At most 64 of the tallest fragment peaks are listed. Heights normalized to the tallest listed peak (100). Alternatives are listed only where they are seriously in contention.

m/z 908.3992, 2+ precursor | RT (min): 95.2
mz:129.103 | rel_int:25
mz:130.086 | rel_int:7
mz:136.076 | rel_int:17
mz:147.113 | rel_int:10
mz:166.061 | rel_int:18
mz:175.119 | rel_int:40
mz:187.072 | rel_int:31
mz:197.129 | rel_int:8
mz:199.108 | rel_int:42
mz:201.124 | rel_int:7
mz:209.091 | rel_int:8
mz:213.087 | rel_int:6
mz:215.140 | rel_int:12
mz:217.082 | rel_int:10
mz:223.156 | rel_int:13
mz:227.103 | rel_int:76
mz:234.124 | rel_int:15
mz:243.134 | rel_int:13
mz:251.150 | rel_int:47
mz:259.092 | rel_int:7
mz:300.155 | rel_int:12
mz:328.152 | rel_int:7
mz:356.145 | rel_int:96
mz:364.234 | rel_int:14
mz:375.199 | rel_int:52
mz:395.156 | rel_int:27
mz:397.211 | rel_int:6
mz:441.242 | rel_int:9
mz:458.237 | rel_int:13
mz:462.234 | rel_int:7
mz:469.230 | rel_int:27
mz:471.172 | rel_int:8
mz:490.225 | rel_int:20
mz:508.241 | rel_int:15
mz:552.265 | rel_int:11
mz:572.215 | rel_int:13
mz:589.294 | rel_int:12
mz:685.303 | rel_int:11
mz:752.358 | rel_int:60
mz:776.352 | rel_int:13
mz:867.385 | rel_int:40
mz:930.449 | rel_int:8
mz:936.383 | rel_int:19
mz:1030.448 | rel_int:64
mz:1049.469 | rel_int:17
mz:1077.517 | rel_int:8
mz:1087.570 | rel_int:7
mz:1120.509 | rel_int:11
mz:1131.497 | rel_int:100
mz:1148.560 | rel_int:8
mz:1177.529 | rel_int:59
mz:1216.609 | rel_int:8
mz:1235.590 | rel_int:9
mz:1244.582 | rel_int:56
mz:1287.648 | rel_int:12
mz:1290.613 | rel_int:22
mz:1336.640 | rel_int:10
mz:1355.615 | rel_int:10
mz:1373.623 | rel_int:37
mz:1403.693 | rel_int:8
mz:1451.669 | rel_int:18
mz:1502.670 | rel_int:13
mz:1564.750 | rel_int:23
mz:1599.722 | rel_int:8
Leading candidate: TDPEELTYDYVDAER [secure, 99%]
Mods: none
Monoisotopic mass: 1814.7847 Da
Precursor error: -0.4 ppm
Share of listed intensity explained: 49%
Species: Mus musculus
Measured neutral mass: 1814.784 Da
Peak identities: 136.08 (Imm-Y) | 175.12 (y(1)) | 217.08 (b(2)) | 356.15 (int PEE) | 375.20 (y(3)) | 469.23 (int PEEL) | 471.17 (int DPEE) | 490.23 (y(4)) | 572.22 (b(5)) | 589.29 (y(5)) | 685.30 (b(6)) | 752.36 (y(6)) | 867.39 (y(7)) | 1030.45 (y(8)) | 1131.50 (y(9)) | 1244.58 (y(10)) | 1355.62 (y(11)-H2O) | 1373.62 (y(11)) | 1502.67 (y(12)) | 1599.72 (y(13))

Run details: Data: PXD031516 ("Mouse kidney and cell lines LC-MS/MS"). The sample derives from Mus musculus. Sample conditions: genotype: wild type. Peptides were generated by digestion with trypsin. Fragmentation by HCD.